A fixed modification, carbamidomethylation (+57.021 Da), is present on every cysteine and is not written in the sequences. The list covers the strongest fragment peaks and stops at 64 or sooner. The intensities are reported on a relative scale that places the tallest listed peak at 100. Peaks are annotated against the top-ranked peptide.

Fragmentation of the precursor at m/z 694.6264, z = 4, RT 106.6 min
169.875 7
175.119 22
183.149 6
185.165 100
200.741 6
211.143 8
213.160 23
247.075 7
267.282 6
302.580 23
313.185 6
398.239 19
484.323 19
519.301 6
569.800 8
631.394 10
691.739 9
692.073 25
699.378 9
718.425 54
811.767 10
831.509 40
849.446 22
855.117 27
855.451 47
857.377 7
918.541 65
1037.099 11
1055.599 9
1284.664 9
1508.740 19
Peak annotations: y1 +R at 175.119 | y4 +PVI at 484.323 | y5 +F at 631.394 | y6 +S at 718.425 | y7 +I at 831.509 | y8 +S at 918.541 | y9 +H at 1055.599 | y12 +GGD at 1284.664 | y13++ +L at 699.378 | y19++ at 1037.099 | y19+++ at 691.739 | y23+++ at 855.117 | b2 +LV at 213.160 | y9-H2O++ at 519.301 | a2 at 185.165 | internal PL-CO at 183.149 | internal PL at 211.143 | internal MD at 247.075 | y23+++ M+1 at 855.451
Candidate sequences:
1. LVMDEDPLRPLVLGGDHSISFPVIR [probable, 90%]
Mods: none
Monoisotopic mass: 2774.4789 Da
Mass error: -0.9 ppm
Share of listed intensity explained: 76%
From protein: arginase (KK1_021165, A0A151UC60)
Protein positions: 146-170
Species: Cajanus cajan
Neutral mass: 2774.476 Da
Residues whose order the peaks leave open: L1-V2, M3-D6, P7-V12, G14-D16, P22-I24

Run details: The sample under study is from Cajanus cajan. Leaf proteomes of pod borer susceptible Cajanus cajan and resistant wild relative Cajanus platycarpus are compared after Helicoverpa armigera herbivory. The design likely includes control and herbivore-fed leaves at time points such as 96 h. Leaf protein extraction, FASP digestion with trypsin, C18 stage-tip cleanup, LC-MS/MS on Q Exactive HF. Sample conditions: material: leaf. The digestion used trypsin. The mass spectrometer was Q Exactive HF.